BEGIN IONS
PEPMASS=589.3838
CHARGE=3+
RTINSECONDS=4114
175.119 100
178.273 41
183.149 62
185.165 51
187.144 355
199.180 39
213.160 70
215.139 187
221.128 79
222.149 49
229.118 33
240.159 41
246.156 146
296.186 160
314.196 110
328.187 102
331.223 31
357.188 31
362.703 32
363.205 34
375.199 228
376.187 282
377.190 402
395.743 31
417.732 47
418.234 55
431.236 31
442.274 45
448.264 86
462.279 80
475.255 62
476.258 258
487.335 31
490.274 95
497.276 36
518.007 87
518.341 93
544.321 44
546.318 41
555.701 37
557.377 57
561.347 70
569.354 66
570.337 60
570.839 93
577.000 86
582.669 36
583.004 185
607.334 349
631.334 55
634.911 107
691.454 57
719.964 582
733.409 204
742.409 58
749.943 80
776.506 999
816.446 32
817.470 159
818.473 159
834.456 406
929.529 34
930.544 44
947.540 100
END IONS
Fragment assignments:
175.119 → y1
187.144 → a2
215.139 → b2
487.335 → y4
518.007 → y14^3+
518.341 → y14^3+ 13C
555.701 → y15^3+
634.911 → y11^2+
691.454 → y12^2+
719.964 → y13^2+
776.506 → y14^2+
Likeliest peptide: TLLGIIRLSQALAKLR
Est. probability: 0.90
Competing matches: nothing close
Chemical formula: C80H148N24O20
Monoisotopic mass: 1765.1302 Da
Precursor error: -0.3 ppm
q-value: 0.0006
Organism: Saccharomyces cerevisiae

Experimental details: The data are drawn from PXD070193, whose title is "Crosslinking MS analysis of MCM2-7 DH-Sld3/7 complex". The sample material stems from Saccharomyces cerevisiae. Sample details: run type: fraction series; material: purified MCM2-7 double hexamer-Sld3/Sld7 protein complex; treatment: BS3 crosslinking; dose: 5 mM BS3; extract: tryptic peptides, size exclusion enriched crosslinked peptides; fraction: SEC fraction 8. Digestion was done with trypsin. Recorded on Orbitrap Fusion Lumos.